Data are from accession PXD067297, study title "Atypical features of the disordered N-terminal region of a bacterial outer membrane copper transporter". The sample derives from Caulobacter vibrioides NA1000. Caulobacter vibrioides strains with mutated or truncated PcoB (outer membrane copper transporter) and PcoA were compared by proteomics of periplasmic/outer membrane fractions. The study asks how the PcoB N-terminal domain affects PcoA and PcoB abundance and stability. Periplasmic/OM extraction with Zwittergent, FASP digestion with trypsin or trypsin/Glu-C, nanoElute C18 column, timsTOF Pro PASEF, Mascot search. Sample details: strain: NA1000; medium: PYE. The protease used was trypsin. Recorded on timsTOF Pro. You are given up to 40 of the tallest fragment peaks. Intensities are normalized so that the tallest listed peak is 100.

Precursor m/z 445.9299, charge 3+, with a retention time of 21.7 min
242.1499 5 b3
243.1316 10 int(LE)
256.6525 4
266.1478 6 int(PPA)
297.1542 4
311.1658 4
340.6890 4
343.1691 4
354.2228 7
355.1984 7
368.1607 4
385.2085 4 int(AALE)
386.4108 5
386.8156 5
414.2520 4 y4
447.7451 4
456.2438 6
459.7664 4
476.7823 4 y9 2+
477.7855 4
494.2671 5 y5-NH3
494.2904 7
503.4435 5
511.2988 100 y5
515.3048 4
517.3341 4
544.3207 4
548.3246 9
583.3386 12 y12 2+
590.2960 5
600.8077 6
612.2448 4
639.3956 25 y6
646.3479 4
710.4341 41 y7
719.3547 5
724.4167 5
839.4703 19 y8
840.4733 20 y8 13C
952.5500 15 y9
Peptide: AVAAALEAKPPAAR
Match confidence: 99%
Molecular formula: C59H102N18O17
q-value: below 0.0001
From protein: Triosephosphate isomerase (tpiA, Q9A733)
Protein positions: 30-43
Species: Caulobacter vibrioides
Measured neutral mass: 1334.768 Da
Order not fixed by the main ion series: A1-V2, P11-R14